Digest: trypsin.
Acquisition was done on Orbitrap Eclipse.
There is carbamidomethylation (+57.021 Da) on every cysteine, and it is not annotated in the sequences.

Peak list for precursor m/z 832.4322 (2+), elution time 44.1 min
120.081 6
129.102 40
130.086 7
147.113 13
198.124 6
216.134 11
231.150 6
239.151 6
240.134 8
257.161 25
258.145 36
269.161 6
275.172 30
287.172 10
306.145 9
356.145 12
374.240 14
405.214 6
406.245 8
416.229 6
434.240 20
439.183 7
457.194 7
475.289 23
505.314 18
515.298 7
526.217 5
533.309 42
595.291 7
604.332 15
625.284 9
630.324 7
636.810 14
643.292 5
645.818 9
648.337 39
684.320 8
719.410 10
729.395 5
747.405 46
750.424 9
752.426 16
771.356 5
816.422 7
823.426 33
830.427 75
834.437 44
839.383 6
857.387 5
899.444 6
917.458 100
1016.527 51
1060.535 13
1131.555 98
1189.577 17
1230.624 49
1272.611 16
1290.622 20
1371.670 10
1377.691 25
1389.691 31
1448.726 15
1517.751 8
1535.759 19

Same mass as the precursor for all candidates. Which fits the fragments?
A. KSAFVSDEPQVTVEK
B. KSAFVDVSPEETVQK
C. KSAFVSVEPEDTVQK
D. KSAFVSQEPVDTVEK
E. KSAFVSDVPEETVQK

B, that is, KSAFVDVSPEETVQK. How many b and y ions does each candidate match? 11 for A, 27 for B, 21 for C, 11 for D and 23 for E.

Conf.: 99%
Marked peaks: 120.081: imm. F; 129.102: y1-18; 130.086: y1-17; 147.113: y1; 198.124: b2-18; 216.134: b2; 257.161: y2-18; 258.145: y2-17; 269.161: b3-18; 275.172: y2; 287.172: b3; 306.145: int(SAF); 356.145: int(PEE); 374.240: y3; 405.214: int(SAFV); 406.245: a4; 416.229: b4-18; 434.240: b4; 457.194: int(PEET); 475.289: y4; 505.314: a5; 515.298: b5-18; 533.309: b5; 595.291: b11^2; 604.332: y5; 630.324: b6-18; 636.810: b12-18^2; 645.818: b12^2; 648.337: b6; 684.320: int(PEETVQ); 719.410: a7; 729.395: b7-18; 747.405: b7; 816.422: b8-18; 823.426: parent-18^2; 830.427: y7; 834.437: b8; 899.444: y8-18; 917.458: y8; 1016.527: y9; 1060.535: b10; 1131.555: y10; 1189.577: b11; 1230.624: y11; 1272.611: b12-18; 1290.622: b12; 1371.670: b13-18; 1377.691: y12; 1389.691: b13; 1448.726: y13; 1517.751: b14; 1535.759: y14